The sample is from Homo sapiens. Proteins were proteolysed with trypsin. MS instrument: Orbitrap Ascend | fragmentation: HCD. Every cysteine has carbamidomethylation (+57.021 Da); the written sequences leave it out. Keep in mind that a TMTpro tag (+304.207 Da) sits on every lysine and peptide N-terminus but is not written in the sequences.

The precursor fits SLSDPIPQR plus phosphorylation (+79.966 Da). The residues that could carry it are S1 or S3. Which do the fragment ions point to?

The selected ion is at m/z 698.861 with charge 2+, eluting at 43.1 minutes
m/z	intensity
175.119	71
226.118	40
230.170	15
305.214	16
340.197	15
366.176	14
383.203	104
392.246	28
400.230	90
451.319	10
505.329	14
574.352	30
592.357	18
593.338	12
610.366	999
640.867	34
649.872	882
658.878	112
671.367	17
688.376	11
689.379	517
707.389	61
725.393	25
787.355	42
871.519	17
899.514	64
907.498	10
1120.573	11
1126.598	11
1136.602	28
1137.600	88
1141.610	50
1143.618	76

Modified at S3: SLS[+79.9663]DPIPQR. Judged by b1 at 392.246 and b2 at 505.329, the fit is to S3 and not to S1.

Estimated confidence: almost certain, 99%
Labelled peaks: y1 (175.119) | int PQ (226.118) | whole tag (305.214) | y3-NH3 (383.203) | b1 (392.246) | y3 (400.230) | b2 (505.329) | b3-H3PO4 (574.352) | y5-NH3 (593.338) | y5 (610.366) | precursor-H3PO4 2+ (649.872) | b4-H3PO4 (689.379) | y6-H2O (707.389) | y6 (725.393) | b4 (787.355) | b6-H3PO4 (899.514) | y8-H3PO4 (907.498)